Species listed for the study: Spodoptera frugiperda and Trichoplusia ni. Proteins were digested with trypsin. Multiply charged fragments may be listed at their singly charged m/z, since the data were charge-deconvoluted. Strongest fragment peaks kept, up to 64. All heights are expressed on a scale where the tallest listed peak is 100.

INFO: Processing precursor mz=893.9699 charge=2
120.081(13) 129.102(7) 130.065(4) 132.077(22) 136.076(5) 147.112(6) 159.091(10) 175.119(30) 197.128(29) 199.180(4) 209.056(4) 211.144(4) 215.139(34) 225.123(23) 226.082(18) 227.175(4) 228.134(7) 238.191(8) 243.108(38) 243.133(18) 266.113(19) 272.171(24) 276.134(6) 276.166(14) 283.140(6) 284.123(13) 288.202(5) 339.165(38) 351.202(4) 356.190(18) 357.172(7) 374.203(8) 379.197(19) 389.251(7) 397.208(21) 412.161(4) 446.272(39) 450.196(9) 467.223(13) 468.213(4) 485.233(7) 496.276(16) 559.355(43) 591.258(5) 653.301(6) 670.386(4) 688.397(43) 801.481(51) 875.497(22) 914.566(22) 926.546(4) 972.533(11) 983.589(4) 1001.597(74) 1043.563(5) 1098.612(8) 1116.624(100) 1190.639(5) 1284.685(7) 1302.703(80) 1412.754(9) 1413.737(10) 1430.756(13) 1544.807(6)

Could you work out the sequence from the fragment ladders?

Precursor neutral mass is 1785.925 Da (m/z 893.9699, charge state 2+).

y-ion ladder, read starting at the C-terminus, from H2O plus a proton (19.018):
y1 175.119: +156.101 = R
y2 276.166: +101.047 = T
y3 389.251: +113.085 = L/I
y4 446.272: +57.021 = G
y5 559.355: +113.083 = L/I
y6 688.397: +129.042 = E
y7 801.481: +113.084 = L/I
y8 914.566: +113.085 = L/I
y9 1001.597: +87.031 = S
y10 1116.624: +115.027 = D
y11 1302.703: +186.079 = W
y12 1430.756: +128.053 = Q
y13 1544.807: +114.051 = N
The gap from the last y ion to the whole peptide (MH+) is 242.13, which corresponds to maybe E + L/I, or K + N; order not shown

The b ions, taken from the N-terminus, build up from a proton (1.007):
b2 243.133: +242.126 = maybe E + L/I, or K + N; order not shown
b3 357.172: +114.039 = N
b4 485.233: +128.061 = Q

Combined: (242.126 Da)NQWDSLLELGLTR. These steps give only the mass of each gap. Read L as L or I.

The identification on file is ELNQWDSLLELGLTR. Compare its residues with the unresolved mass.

Gap 242.126 -> EL (242.127)
Peptide mass: 1785.926 Da (calculated).

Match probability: 0.99
Labelled peaks: 159.091 imm. W, 175.119 y1, 199.180 int LL-CO, 215.139 a2, 225.123 b2-H2O, 227.175 int LL, 228.134 int LN, 243.108 int NQ, 243.133 b2, 276.166 y2, 339.165 b3-H2O, 356.190 int LNQ, 357.172 b3, 389.251 y3, 446.272 y4, 467.223 b4-H2O, 485.233 b4, 559.355 y5, 653.301 b5-H2O, 670.386 y6-H2O, 688.397 y6, 801.481 y7, 914.566 y8, 983.589 y9-H2O, 1001.597 y9, 1098.612 y10-H2O, 1116.624 y10, 1284.685 y11-H2O, 1302.703 y11, 1412.754 y12-H2O, 1413.737 y12-NH3, 1430.756 y12, 1544.807 y13